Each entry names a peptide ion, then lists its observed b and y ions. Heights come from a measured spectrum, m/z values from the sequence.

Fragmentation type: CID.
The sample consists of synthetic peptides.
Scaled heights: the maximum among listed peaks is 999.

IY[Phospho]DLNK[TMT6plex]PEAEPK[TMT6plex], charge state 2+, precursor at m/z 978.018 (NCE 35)
357.121=20 (b2)
376.276=200 (y1)
472.148=80 (b3)
473.328=759 (y2)
528.770=30 (b6(2+))
577.296=30 (b7(2+))
585.232=130 (b4)
602.371=70 (y3)
628.884=190 (y7(2+))
673.408=180 (y4)
677.336=90 (b9(2+))
685.906=70 (y8(2+))
699.275=10 (b5)
742.448=889 (y9(2+))
790.384=40 (b11(2+))
799.961=20 (y10(2+))
802.451=60 (y5)
899.504=999 (y6)
921.476=290 (y11(2+))
1056.533=360 (b6)
1153.586=40 (b7)
1256.761=30 (y7)
1282.628=60 (b8)
1353.665=60 (b9)
1482.708=120 (b10)
1483.888=529 (y9)
1598.915=20 (y10)

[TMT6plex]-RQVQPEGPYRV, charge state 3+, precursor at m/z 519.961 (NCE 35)
257.669=166 (b2(2+))
371.232=832 (b4(2+))
386.271=166 (b1)
409.214=333 (y7(2+))
484.280=999 (b6(2+))
512.790=666 (b7(2+))
591.325=999 (y5)
642.849=832 (b9(2+))
741.457=166 (b4)
817.420=999 (y7)

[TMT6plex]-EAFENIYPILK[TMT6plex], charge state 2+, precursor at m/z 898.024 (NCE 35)
359.213=100 (b1)
376.276=220 (y1)
430.250=130 (b2)
488.326=30 (y6(2+))
489.360=210 (y2)
577.318=160 (b3)
602.444=40 (y3)
699.497=999 (y4)
706.361=280 (b4)
820.404=509 (b5)
862.560=659 (y5)
933.488=639 (b6)
975.644=120 (y6)
1089.687=260 (y7)
1096.551=759 (b7)
1193.604=30 (b8)
1218.729=160 (y8)
1306.688=150 (b9)
1365.798=120 (y9)
1419.772=160 (b10)
1436.835=140 (y10)

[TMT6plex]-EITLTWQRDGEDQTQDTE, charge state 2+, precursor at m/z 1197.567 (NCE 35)
359.213=30 (b1)
472.297=50 (b2)
573.345=50 (b3)
686.429=110 (b4)
721.300=10 (y6)
779.907=60 (b11(2+))
787.476=80 (b5)
836.327=10 (y7)
837.420=430 (b12(2+))
901.450=70 (b13(2+))
911.398=20 (y15(2+))
951.973=40 (b14(2+))
973.556=20 (b6)
1016.003=140 (b15(2+))
1022.391=30 (y9)
1073.516=999 (b16(2+))
1101.614=100 (b7)
1124.040=100 (b17(2+))
1257.715=40 (b8)
1293.519=40 (y11)
1372.742=210 (b9)
1421.578=20 (y12)
1558.806=40 (b11)
1607.657=60 (y13)
1673.833=140 (b12)
1708.704=50 (y14)
1801.892=20 (b13)
1821.789=20 (y15)
1922.836=40 (y16)

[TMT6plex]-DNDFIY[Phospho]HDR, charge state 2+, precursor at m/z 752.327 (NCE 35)
290.146=30 (y2)
345.197=180 (b1)
427.205=50 (y3)
459.240=70 (b2)
523.211=10 (y7(2+))
574.267=999 (b3)
580.232=10 (y8(2+))
607.758=30 (b7(2+))
665.271=100 (b8(2+))
670.234=150 (y4)
721.335=250 (b4)
783.319=50 (y5)
834.419=170 (b5)
930.387=799 (y6)
1045.414=60 (y7)
1077.449=110 (b6)
1159.457=140 (y8)
1214.508=40 (b7)
1329.535=320 (b8)

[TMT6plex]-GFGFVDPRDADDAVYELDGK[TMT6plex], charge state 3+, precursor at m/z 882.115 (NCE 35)
433.297=90 (y2)
434.260=20 (b2)
661.408=10 (y4)
703.849=20 (b11(2+))
761.362=30 (b12(2+))
852.445=669 (b6)
896.949=999 (y14(2+))
953.514=20 (y6)
992.468=10 (b16(2+))
1106.523=50 (b18(2+))
1123.620=70 (y8)
1238.647=40 (y9)

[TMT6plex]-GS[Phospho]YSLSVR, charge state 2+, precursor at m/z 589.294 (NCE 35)
175.119=100 (y1)
274.187=100 (y2)
287.192=50 (b1)
361.219=450 (y3)
454.190=250 (b2)
474.303=310 (y4)
561.336=280 (y5)
617.253=20 (b3)
704.285=100 (b4)
724.399=999 (y6)
817.369=140 (b5)
891.397=10 (y7)
904.401=20 (b6)
1003.470=40 (b7)

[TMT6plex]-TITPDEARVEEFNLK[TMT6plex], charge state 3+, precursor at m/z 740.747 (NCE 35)
331.218=70 (b1)
376.276=90 (y1)
444.302=80 (b2)
489.360=50 (y2)
545.350=150 (b3)
557.309=40 (b8(2+))
603.403=70 (y3)
606.843=10 (b9(2+))
632.367=20 (y8(2+))
667.885=999 (y9(2+))
671.364=100 (b10(2+))
732.406=280 (y10(2+))
750.471=120 (y4)
757.429=340 (b5)
789.920=10 (y11(2+))
809.420=20 (b12(2+))
838.446=180 (y12(2+))
866.441=100 (b13(2+))
879.514=130 (y5)
886.472=260 (b6)
888.970=90 (y13(2+))
922.983=60 (b14(2+))
945.512=170 (y14(2+))
957.509=30 (b7)
1008.556=50 (y6)
1107.625=60 (y7)

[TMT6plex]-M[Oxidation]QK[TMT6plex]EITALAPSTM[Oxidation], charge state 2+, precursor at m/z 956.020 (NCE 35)
354.133=10 (y3)
451.186=430 (y4)
522.223=160 (y5)
603.352=40 (b6(2+))
635.307=10 (y6)
638.870=120 (b7(2+))
695.412=340 (b8(2+))
706.344=20 (y7)
730.931=999 (b9(2+))
779.457=40 (b10(2+))
807.392=20 (y8)
822.973=100 (b11(2+))
862.522=20 (b3)
873.497=70 (b12(2+))
920.476=20 (y9)
991.565=20 (b4)
1104.649=70 (b5)
1205.696=50 (b6)
1276.734=90 (b7)
1389.818=280 (b8)
1460.855=749 (b9)

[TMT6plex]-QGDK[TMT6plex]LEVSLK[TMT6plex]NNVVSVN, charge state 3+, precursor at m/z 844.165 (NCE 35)
358.229=62 (b1)
444.271=125 (b4(2+))
500.813=125 (b5(2+))
530.277=749 (b3)
551.825=125 (y8(2+))
565.335=937 (b6(2+))
614.869=500 (b7(2+))
658.385=375 (b8(2+))
701.417=62 (y11(2+))
714.927=187 (b9(2+))
893.556=624 (b10(2+))
950.577=187 (b11(2+))
1000.619=62 (b5)
1001.109=687 (y14(2+))
1007.599=500 (b12(2+))
1057.133=999 (b13(2+))
1058.623=187 (y15(2+))
1087.133=125 (y16(2+))
1102.642=125 (y8)
1106.667=874 (b14(2+))
1129.662=62 (b6)
1150.183=312 (b15(2+))
1199.717=125 (b16(2+))
1228.730=62 (b7)
1302.758=62 (y10)
1401.826=62 (y11)

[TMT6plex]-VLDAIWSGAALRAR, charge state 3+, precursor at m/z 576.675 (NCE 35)
175.119=50 (y1)
246.156=40 (y2)
293.693=20 (y5(2+))
329.239=110 (b1)
357.722=50 (y7(2+))
401.238=90 (y8(2+))
402.257=40 (y3)
442.323=50 (b2)
494.278=160 (y9(2+))
515.341=50 (y4)
550.820=40 (y10(2+))
557.350=649 (b3)
586.378=609 (y5)
628.387=490 (b4)
643.852=90 (y12(2+))
657.415=40 (y6)
700.394=270 (y13(2+))
714.437=150 (y7)
741.471=999 (b5)
777.454=340 (b13(2+))
801.469=160 (y8)
927.550=80 (b6)
987.548=40 (y9)
1014.582=10 (b7)